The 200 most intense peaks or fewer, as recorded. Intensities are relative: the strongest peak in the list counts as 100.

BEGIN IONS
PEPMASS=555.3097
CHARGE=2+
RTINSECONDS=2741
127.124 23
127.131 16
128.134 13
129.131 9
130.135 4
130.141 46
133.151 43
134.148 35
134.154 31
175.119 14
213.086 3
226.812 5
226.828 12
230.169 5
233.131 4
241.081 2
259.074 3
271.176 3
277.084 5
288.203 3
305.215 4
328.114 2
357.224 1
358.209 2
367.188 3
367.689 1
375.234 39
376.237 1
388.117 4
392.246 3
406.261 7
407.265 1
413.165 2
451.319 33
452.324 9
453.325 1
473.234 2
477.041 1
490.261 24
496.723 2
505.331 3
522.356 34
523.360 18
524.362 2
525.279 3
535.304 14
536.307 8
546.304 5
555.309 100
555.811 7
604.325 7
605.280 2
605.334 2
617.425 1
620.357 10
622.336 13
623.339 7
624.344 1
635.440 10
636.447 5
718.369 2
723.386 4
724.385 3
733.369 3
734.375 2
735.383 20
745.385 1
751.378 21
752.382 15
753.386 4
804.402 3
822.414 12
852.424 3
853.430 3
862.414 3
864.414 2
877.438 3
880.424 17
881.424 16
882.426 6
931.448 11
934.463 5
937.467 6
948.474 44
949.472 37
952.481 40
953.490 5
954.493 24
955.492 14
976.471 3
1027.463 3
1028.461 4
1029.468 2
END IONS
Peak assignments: {"127.124": "tag reporter", "127.131": "tag reporter", "128.134": "tag reporter", "129.131": "tag reporter", "130.135": "tag reporter", "130.141": "tag reporter", "133.151": "tag reporter", "134.148": "tag reporter", "134.154": "tag reporter", "175.119": "y1", "271.176": "y2-NH3", "288.203": "y2", "305.215": "intact tag", "357.224": "y3-H2O", "358.209": "y3-NH3", "375.234": "y3", "376.237": "y3 iso1", "392.246": "b1", "473.234": "y4-NH3", "490.261": "y4", "505.331": "b2", "546.304": "parent-H2O++", "555.309": "parent++", "555.811": "parent++ iso1", "620.357": "b3", "718.369": "y6", "735.383": "b4", "804.402": "b5-H2O", "822.414": "b5"}
Proposed sequence: [TMTpro]-SIDDSLR
Estimated probability: 99%
Modifications: a TMTpro tag on the N-terminus
Formula: C40[13C]7H81N11[15N]2O17
Precursor error: -0.0 ppm
Intensity explained: 47%
Bond coverage: 6 of 6
Precursor neutral mass: 1108.605 Da
Order not fixed by the main ion series: none

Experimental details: Enzyme: trypsin. Source instrument: Orbitrap Fusion Lumos.